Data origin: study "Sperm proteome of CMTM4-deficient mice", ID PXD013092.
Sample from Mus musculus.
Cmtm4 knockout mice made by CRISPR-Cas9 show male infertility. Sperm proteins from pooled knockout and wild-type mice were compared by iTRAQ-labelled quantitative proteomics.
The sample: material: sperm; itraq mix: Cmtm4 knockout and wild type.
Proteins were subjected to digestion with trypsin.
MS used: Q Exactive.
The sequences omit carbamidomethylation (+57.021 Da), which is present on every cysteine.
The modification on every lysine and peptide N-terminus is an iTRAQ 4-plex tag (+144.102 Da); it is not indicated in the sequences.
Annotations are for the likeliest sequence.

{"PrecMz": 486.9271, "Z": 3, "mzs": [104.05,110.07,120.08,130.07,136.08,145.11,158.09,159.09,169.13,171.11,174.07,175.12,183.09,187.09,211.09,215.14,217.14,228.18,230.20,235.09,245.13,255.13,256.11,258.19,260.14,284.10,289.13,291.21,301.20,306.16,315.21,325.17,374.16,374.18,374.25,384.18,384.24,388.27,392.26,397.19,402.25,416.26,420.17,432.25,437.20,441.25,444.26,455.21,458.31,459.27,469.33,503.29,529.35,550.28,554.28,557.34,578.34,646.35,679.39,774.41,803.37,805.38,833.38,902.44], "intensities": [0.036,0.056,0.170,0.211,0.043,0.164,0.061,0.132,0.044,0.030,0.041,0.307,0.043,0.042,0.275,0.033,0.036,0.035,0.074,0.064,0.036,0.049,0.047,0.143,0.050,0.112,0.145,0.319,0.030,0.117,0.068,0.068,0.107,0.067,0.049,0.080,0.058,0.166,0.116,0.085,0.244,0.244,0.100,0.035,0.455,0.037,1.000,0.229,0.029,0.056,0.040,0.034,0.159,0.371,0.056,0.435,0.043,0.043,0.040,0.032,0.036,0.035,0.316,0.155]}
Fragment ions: 104.05 [imm(M)], 145.11 [tag ion], 158.09 [y1-NH3], 159.09 [imm(W)], 175.12 [y1], 217.14 [int IM-CO], 230.20 [a1], 245.13 [int IM], 256.11 [int S(-h2o)W], 258.19 [b1], 289.13 [y2-NH3], 306.16 [y2], 315.21 [b2], 416.26 [a3], 420.17 [y3-NH3], 437.20 [y3], 444.26 [b3], 529.35 [a4], 550.28 [y4], 557.34 [b4], 805.38 [y6], 902.44 [y7]
Interpretation: LGELPS(-h2o)WIMMR
Est. probability: 85%
Modified residues: dehydration on S6; Elemental formula: C64[13C]3H107N16[15N]O15S2; Calculated monoisotopic mass: 1457.7645 Da; Bonds covered: 9 of 10; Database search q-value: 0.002; Organism: Mus musculus; Neutral mass: 1457.759 Da; Residues whose order the peaks leave open: S6-W7